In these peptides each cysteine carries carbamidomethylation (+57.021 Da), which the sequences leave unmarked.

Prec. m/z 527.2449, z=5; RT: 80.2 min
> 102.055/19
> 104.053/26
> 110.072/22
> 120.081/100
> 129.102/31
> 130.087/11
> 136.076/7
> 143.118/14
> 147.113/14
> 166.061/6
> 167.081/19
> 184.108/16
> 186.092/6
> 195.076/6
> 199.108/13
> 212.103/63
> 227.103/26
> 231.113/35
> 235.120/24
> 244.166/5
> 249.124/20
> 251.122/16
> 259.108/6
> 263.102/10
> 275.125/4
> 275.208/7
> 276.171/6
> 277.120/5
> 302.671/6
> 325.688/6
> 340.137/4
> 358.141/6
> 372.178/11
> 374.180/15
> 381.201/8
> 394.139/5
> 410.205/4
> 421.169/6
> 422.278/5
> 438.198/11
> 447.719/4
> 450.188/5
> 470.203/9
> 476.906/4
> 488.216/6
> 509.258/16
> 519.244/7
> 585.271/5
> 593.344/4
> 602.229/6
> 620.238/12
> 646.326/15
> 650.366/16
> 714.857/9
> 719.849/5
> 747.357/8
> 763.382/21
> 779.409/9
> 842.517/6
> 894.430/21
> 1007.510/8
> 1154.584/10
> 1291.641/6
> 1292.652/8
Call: EFPNPEMFDPHHFLDEGGNFKK
Probability correct: 99%
PTMs: none
Chemical formula: C121H166N30O35S
Precursor error: +1.1 ppm
Source protein: Cytochrome P450 2C9 (CYP2C9, P11712)
Organism: Homo sapiens
Observed mass: 2631.188 Da
Residues the ladder does not order: E1-F2, P3-N4, E6-D9, G18-N19
What each peak is:
> 102.055/19 "a1+"
> 104.053/26 "immonium M"
> 110.072/22 "immonium H"
> 120.081/100 "immonium F"
> 129.102/31 "y1-H2O+"
> 130.087/11 "y1-NH3+"
> 136.076/7 "unassigned"
> 143.118/14 "unassigned"
> 147.113/14 "y1+"
> 166.061/6 "unassigned"
> 167.081/19 "unassigned"
> 184.108/16 "internal PN-CO"
> 186.092/6 "unassigned"
> 195.076/6 "unassigned"
> 199.108/13 "internal PE-CO"
> 212.103/63 "internal PN"
> 227.103/26 "internal PE"
> 231.113/35 "unassigned"
> 235.120/24 "internal PH"
> 244.166/5 "unassigned"
> 249.124/20 "a2+"
> 251.122/16 "unassigned"
> 259.108/6 "b2-H2O+"
> 263.102/10 "internal FD"
> 275.125/4 "internal HH"
> 275.208/7 "y2+"
> 276.171/6 "internal FK"
> 277.120/5 "b2+"
> 302.671/6 "unassigned"
> 325.688/6 "y6++"
> 340.137/4 "unassigned"
> 358.141/6 "internal PEM"
> 372.178/11 "internal PHH"
> 374.180/15 "unassigned"
> 381.201/8 "y7-H2O++"
> 394.139/5 "unassigned"
> 410.205/4 "unassigned"
> 421.169/6 "unassigned"
> 422.278/5 "y3+"
> 438.198/11 "internal PNPE"
> 447.719/4 "y8++"
> 450.188/5 "unassigned"
> 470.203/9 "b4-H2O+"
> 476.906/4 "y12+++"
> 488.216/6 "b4+"
> 509.258/16 "y13+++"
> 519.244/7 "internal PHHF"
> 585.271/5 "b5+"
> 593.344/4 "y5+"
> 602.229/6 "unassigned"
> 620.238/12 "internal PEMFD"
> 646.326/15 "y11++"
> 650.366/16 "y6+"
> 714.857/9 "y12++"
> 719.849/5 "unassigned"
> 747.357/8 "internal PHHFLD"
> 763.382/21 "y13++"
> 779.409/9 "y7+"
> 842.517/6 "unassigned"
> 894.430/21 "y8+"
> 1007.510/8 "y9+"
> 1154.584/10 "y10+"
> 1291.641/6 "y11+"
> 1292.652/8 "y11+ isotope"

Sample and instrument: The specimen is from Homo sapiens. The sample: material: liver tissue; method: LC-MS/MS, Q Exactive HF. The digestion used trypsin. Fragmentation method: HCD.